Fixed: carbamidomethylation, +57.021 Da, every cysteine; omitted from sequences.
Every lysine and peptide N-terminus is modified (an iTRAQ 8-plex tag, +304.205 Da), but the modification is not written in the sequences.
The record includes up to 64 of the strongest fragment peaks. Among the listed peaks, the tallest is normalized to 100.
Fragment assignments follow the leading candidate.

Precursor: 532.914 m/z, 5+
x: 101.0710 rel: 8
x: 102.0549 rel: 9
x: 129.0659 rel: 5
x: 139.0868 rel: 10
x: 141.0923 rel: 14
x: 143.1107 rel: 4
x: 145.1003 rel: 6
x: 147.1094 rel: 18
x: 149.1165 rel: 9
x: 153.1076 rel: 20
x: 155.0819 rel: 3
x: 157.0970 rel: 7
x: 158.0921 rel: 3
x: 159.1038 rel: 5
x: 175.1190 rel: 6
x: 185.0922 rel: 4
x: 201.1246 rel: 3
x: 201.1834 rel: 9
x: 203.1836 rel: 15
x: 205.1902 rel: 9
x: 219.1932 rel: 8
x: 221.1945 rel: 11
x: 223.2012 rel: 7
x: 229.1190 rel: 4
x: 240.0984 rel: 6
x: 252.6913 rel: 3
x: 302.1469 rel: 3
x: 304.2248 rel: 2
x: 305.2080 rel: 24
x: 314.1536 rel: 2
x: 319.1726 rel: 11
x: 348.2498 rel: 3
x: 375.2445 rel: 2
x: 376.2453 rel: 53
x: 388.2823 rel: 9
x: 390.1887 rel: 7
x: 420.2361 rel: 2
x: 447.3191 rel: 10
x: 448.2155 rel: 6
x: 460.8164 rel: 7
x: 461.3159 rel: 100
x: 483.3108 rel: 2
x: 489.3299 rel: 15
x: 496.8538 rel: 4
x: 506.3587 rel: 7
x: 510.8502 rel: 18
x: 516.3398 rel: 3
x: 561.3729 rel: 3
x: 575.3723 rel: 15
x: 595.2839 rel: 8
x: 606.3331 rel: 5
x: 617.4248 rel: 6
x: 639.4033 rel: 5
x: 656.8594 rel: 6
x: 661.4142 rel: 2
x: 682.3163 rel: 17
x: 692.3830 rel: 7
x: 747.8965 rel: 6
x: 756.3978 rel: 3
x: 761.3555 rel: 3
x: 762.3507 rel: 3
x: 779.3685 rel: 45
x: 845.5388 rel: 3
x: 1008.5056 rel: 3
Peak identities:
175.1190	y1 +R
319.1726	y3 +SG
448.2155	y4 +E
595.2839	y5 +F
682.3163	y6 +S
779.3685	y7 +P
390.1887	y7++
606.3331	y8++ +K
656.8594	y9++ +T
692.3830	y10++ +A
756.3978	y11++ +Q
376.2453	b1 +A
489.3299	b2 +I
461.3159	b3++ +K
510.8502	b4++ +V
575.3723	b5++ +E
639.4033	b6++ +Q
158.0921	y1-NH3
302.1469	y3-NH3
761.3555	y7-H2O
762.3507	y7-NH3
747.8965	y11-NH3++
348.2498	a1
157.0970	int(PS-CO)
185.0922	int(PS)
201.1246	int(VE-CO)
229.1190	int(VE)
661.4142	int(KVE)
101.0710	immonium Q
102.0549	immonium E
Proposed peptide: AIKVEQATKPSFESGR
Assignment confidence: 99%
PTMs: only the fixed ones
Molecular formula: C97[13C]21H198N31[15N]3O34
Share of listed intensity explained: 61%
Cleavages seen: 14 of 15
From protein: RNA binding motif protein X-linked (RBMX, A0A452EHT0)
Stretches of unproven order: S14-G15

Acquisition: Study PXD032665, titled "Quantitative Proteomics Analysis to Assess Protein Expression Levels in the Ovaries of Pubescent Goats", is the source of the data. Derived from Capra hircus. Experimental condition: strain: Anhui white goat; material: ovary; itraq mix: prepubertal and pubertal ovaries. The enzyme used for digestion was trypsin. Tandem mass spectra were obtained on Q Exactive HF.